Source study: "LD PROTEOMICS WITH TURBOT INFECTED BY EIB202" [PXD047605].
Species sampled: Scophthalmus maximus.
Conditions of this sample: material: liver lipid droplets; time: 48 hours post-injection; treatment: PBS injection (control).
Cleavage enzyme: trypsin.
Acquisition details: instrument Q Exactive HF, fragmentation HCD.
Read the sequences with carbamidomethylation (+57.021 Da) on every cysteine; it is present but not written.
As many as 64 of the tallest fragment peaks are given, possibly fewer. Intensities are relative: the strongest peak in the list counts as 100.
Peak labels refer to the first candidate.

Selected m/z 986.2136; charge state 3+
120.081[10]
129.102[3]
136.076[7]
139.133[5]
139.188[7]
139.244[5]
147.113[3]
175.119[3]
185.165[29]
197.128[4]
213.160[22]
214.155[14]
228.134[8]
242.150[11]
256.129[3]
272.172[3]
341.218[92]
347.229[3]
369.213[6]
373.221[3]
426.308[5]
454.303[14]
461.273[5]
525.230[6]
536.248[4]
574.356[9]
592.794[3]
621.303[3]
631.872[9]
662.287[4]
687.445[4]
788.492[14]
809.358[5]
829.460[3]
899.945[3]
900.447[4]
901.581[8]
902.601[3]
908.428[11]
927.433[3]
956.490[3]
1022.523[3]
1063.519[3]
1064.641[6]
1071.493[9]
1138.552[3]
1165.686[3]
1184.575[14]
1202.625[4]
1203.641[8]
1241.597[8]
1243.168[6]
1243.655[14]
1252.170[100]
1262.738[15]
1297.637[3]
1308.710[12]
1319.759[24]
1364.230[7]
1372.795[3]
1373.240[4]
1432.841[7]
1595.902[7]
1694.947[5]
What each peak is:
147.11,y1 +K
347.23,y3 +SL
461.27,y4 +N
574.36,y5 +L
687.45,y6 +I
788.49,y7 +T
901.58,y8 +I
1064.64,y9 +Y
1165.69,y10 +T
1262.74,y11 +P
631.87,y11++
1319.76,y12 +G
1432.84,y13 +L
1595.90,y14 +Y
1203.64,y21++
1252.17,y22++ +P
1308.71,y23++ +L
213.16,b2 +LV
341.22,b3 +Q
454.30,b4 +L
129.10,y1-H2O
1243.17,y22-H2O++
1243.66,y22-NH3++
1364.23,y24-NH3++
185.17,a2
426.31,a4
214.16,int QL-CO
228.13,int VQ
242.15,int QL
256.13,int GPT
369.21,int LGPT
525.23,int PPNTD
662.29,int PPNTDH
120.08,imm. F
136.08,imm. Y
Candidates, best first: {"LVQLPPNTDHFVYLGPTYITILNSLK": "confident, 99%"}
Calculated monoisotopic mass: 2955.6110 Da | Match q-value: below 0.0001 | Observed mass: 2955.619 Da